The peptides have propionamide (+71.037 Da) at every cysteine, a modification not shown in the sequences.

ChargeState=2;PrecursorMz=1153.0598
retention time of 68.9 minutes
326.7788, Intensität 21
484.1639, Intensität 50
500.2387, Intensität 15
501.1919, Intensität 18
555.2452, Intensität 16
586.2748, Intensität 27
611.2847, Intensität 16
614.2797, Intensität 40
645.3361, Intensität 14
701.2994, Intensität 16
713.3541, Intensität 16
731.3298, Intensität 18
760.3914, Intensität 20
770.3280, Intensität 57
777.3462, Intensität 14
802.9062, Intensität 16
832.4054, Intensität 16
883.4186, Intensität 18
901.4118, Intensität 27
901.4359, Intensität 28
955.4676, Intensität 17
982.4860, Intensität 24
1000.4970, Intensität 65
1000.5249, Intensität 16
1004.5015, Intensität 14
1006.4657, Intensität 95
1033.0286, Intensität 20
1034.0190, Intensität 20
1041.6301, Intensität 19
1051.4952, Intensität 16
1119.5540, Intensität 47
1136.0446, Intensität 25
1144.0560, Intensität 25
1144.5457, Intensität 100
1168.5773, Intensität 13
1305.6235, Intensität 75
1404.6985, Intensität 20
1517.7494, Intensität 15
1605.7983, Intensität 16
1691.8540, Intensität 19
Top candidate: NQEELSSLVWICTSTHSATK
Confidence in the match: 90%
Calculated mass: 2304.1056 Da
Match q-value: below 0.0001
Organism: Homo sapiens
Observed mass: 2304.105 Da
Residues the ladder does not order: N1-E4, T13-K20
Ion assignments:
prec-NH3++: 1144.5457
y9: 1006.4657
y11: 1305.6235
b9: 1000.4970
b7-H2O: 770.3280
b4-NH3: 484.1639
y10: 1119.5540
b5: 614.2797
b8: 901.4359
prec-H2O++: 1144.0560
b9-H2O: 982.4860
y12: 1404.6985
y15: 1691.8540
b4: 501.1919
b8-H2O: 883.4186
b6: 701.2994
y14++: 802.9062
y8: 832.4054
y7-H2O: 713.3541
y13: 1517.7494
int QEEL: 500.2387
b10-H2O: 1168.5773

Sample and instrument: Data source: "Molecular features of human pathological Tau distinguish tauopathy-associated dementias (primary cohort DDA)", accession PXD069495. The specimen is from Homo sapiens. Recorded for this sample: material: cerebral cortex; clinical group: chronic traumatic encephalopathy; extract: sarkosyl-insoluble fraction. Enzymatic digestion was performed using trypsin. The measurements were made on timsTOF Pro.